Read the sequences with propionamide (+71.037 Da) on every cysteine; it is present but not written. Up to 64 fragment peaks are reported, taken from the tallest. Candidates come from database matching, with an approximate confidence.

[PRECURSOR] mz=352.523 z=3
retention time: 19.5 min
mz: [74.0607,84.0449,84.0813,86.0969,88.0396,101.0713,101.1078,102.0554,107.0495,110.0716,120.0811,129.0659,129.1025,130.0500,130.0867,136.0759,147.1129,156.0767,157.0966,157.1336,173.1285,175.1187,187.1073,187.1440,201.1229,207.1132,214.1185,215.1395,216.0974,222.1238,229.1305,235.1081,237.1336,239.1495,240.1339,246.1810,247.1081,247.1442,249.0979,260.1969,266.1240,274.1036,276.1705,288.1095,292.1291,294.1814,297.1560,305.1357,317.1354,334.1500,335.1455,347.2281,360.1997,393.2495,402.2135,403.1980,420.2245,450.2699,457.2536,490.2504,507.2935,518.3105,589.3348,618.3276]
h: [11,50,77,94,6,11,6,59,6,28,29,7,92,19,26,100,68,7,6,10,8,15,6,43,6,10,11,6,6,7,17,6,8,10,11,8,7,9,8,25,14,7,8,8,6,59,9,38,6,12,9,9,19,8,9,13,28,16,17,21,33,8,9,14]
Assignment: KQYEGGVFK
Est. probability: 0.99
Competing matches: n/a
Molecular formula: C49H74N12O14
Calculated monoisotopic mass: 1054.5447 Da
Matched intensity: 57%
Bonds covered: 6 of 8
Source protein: Uridine 5'-monophosphate synthase (UMPS, P31754)
Organism: Bos taurus
Assigned peaks:
immonium Y 136.0759
y(1)-H2O 129.1025
immonium K-NH3 84.0813
y(1) 147.1129
y(2) 294.1814
immonium E 102.0554
immonium E-H2O 84.0449
y(5) 507.2935
b(2)-H2O^2+ 120.0811
b(3) 420.2245
y(1)-NH3 130.0867
y(4) 450.2699
y(6)-H2O 618.3276
b(3)-NH3 403.1980
int(GGV) 214.1185
y(1)^2+ 74.0607
b(2)-NH3 240.1339
immonium Q 101.0713
b(2)-H2O 239.1495
b(3)-H2O 402.2135
y(2)-H2O 276.1705
y(3) 393.2495
a(1) 101.1078

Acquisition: In terms of species, the sample is from Bos taurus. The digestion used trypsin. These spectra were measured on Q Exactive HF.